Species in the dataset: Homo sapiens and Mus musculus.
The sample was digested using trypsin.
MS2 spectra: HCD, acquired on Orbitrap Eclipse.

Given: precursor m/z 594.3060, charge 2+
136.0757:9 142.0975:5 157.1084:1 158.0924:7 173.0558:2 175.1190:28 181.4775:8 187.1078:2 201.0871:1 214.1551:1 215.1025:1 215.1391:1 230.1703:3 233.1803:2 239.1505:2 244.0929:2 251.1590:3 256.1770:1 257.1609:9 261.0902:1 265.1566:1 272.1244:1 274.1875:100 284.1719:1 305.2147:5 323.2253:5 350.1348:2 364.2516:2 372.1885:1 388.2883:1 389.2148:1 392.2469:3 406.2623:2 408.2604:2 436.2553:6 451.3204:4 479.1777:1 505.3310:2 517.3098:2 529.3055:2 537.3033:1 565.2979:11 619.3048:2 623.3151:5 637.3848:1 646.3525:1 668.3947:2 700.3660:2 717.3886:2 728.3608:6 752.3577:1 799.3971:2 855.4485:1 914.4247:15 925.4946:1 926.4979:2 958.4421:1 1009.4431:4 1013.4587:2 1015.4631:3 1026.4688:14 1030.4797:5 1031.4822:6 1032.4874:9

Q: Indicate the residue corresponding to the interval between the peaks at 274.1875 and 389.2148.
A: The observed gap, 115.0273, agrees with the residue mass of aspartate (D), 115.0269.

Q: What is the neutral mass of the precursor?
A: 1186.597 Da, found by subtracting 1.00728 from the m/z and multiplying the difference by 2.

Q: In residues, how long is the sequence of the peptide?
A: Peptide length = 7 residues.

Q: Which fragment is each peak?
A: {"y1": 175.1190, "y2": 274.1875, "y3": 389.2148, "y5": 623.3151, "y6": 752.3577, "b1": 436.2553, "b2": 565.2979, "b3": 728.3608, "b4": 799.3971, "b5": 914.4247, "y1-H2O": 157.1084, "y1-NH3": 158.0924, "y2-H2O": 256.1770, "y2-NH3": 257.1609, "y3-NH3": 372.1885, "a1": 408.2604, "a2": 537.3033, "a3": 700.3660, "int(DV-CO)": 187.1078, "int(DV)": 215.1025, "int(YAD)": 350.1348, "int(EYAD)": 479.1777, "imm(Y)": 136.0757, "whole tag": 305.2147}

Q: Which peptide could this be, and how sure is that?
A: [TMTpro]-MEYADVR
Probability correct: 99%

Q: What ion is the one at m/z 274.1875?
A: m/z 274.1875 is y2: the last 2 residues (VR), charge 1+.

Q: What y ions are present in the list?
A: y1, y2, y3, y5 and y6.